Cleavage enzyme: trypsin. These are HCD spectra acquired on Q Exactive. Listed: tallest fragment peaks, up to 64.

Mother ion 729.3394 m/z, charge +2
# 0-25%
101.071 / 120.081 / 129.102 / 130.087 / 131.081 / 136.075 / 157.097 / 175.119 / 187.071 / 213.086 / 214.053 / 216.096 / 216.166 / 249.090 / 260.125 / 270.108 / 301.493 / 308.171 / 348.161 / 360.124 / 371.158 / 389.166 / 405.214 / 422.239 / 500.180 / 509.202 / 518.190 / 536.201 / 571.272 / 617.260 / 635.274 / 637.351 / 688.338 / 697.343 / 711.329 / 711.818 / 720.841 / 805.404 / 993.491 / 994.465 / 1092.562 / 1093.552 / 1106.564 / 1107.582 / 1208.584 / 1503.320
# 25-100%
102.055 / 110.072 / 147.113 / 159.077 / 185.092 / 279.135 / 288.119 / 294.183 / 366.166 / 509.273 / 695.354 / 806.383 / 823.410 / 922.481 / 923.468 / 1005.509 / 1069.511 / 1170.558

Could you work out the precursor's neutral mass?
1456.664 Da, calculated as (m/z − 1.00728) × 2.

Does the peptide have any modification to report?
Affirmative: oxidation on M5.

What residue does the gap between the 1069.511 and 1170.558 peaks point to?
For a gap of 101.047, the match is threonine (T), with residue mass 101.048.

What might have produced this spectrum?
TGETM[Oxidation]VQWSQFK
Match probability: 99%
Not ruled out: nothing close

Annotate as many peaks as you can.
147.113 y1, 294.183 y2, 422.239 y3, 509.273 y4, 695.354 y5, 823.410 y6, 922.481 y7, 1069.511 y8, 1170.558 y9, 159.077 b2, 288.119 b3, 389.166 b4, 536.201 b5, 635.274 b6, 129.102 y1-H2O, 130.087 y1-NH3, 405.214 y3-NH3, 805.404 y6-H2O, 806.383 y6-NH3, 1106.564 y9-CH4SO, 270.108 b3-H2O, 371.158 b4-H2O, 518.190 b5-H2O, 571.272 b6-CH4SO, 617.260 b6-H2O, 131.081 a2, 260.125 a3, 697.343 precursor-CH4SO 2+, 187.071 int. GE, 216.096 int. SQ, 249.090 int. TM[Oxidation], 348.161 int. TM[Oxidation]V, 101.071 imm Q, 102.055 imm E, 120.081 imm F

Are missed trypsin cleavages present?
It has none.